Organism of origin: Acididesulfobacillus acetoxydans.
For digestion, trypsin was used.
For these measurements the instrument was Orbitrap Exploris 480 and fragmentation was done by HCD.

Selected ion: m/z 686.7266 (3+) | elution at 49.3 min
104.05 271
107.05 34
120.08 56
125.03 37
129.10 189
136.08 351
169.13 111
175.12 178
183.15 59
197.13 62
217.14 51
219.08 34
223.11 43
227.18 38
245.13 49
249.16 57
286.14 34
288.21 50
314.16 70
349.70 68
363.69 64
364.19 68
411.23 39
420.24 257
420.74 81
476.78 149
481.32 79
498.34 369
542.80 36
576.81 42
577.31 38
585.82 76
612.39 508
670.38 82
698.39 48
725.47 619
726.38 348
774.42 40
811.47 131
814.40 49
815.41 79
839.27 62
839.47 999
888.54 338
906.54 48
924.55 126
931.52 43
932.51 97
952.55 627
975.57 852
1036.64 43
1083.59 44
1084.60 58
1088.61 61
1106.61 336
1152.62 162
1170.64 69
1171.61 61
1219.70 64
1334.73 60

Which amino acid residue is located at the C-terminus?
Arginine, symbol R.

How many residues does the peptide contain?
17 amino acid residues.

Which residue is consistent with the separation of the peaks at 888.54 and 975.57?
The gap comes to 87.03. The residue that fits is serine (S), residue mass 87.03.

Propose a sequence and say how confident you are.
ERETPLLLMSYLNPLLR
Probability correct: 0.99

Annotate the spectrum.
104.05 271 imm(M)
107.05 34 ?
120.08 56 ?
125.03 37 ?
129.10 189 ?
136.08 351 imm(Y)
169.13 111 ?
175.12 178 y1
183.15 59 ?
197.13 62 ?
217.14 51 internal LM-CO
219.08 34 internal MS
223.11 43 ?
227.18 38 internal LL
245.13 49 internal LM
249.16 57 ?
286.14 34 ?
288.21 50 y2
314.16 70 ?
349.70 68 ?
363.69 64 b6++
364.19 68 internal SYL
411.23 39 b7-H2O++
420.24 257 b7++
420.74 81 ?
476.78 149 b8++
481.32 79 y4-NH3
498.34 369 y4
542.80 36 ?
576.81 42 b10-H2O++
577.31 38 b10-NH3++
585.82 76 b10++
612.39 508 y5
670.38 82 ?
698.39 48 a6
725.47 619 y6
726.38 348 b6
774.42 40 ?
811.47 131 a7
814.40 49 ?
815.41 79 ?
839.27 62 ?
839.47 999 b7
888.54 338 y7
906.54 48 ?
924.55 126 a8
931.52 43 ?
932.51 97 ?
952.55 627 b8
975.57 852 y8
1036.64 43 ?
1083.59 44 b9
1084.60 58 b9 M+1
1088.61 61 y9-H2O
1106.61 336 y9
1152.62 162 b10-H2O
1170.64 69 b10
1171.61 61 ?
1219.70 64 y10
1334.73 60 ?

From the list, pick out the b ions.
b6, b7, b8, b9 and b10.

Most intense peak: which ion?
The peak at m/z 839.47 comes from b7, that is, the first 7 residues (ERETPLL), charge 1+.